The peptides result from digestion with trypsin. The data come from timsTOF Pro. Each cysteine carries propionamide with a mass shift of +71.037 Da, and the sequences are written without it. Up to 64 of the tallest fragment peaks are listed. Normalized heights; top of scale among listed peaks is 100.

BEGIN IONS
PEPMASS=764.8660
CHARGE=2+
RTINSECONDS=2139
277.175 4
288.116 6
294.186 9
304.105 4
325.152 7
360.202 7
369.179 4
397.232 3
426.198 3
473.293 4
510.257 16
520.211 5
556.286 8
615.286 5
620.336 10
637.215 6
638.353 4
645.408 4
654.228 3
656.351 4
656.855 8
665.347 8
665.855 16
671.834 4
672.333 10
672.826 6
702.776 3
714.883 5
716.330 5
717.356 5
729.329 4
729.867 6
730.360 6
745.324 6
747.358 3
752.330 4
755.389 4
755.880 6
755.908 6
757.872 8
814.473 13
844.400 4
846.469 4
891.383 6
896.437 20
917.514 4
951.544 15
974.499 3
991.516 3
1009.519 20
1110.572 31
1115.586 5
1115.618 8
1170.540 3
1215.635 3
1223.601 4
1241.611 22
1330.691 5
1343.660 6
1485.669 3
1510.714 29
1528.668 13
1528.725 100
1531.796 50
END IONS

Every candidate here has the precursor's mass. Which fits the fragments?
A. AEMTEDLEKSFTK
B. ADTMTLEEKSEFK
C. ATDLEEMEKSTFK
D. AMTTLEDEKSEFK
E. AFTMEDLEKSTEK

Answer: B (ADTMTLEEKSEFK).

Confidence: high, 99%
Assignments: {"288.116": "b3", "294.186": "y2", "510.257": "y4", "520.211": "b5", "615.286": "b6-H2O", "620.336": "y5-H2O", "638.353": "y5", "671.834": "y11^2", "891.383": "b8", "896.437": "y7", "991.516": "y8-H2O", "1009.519": "y8", "1110.572": "y9", "1223.601": "y10-H2O", "1241.611": "y10", "1528.725": "precursor"}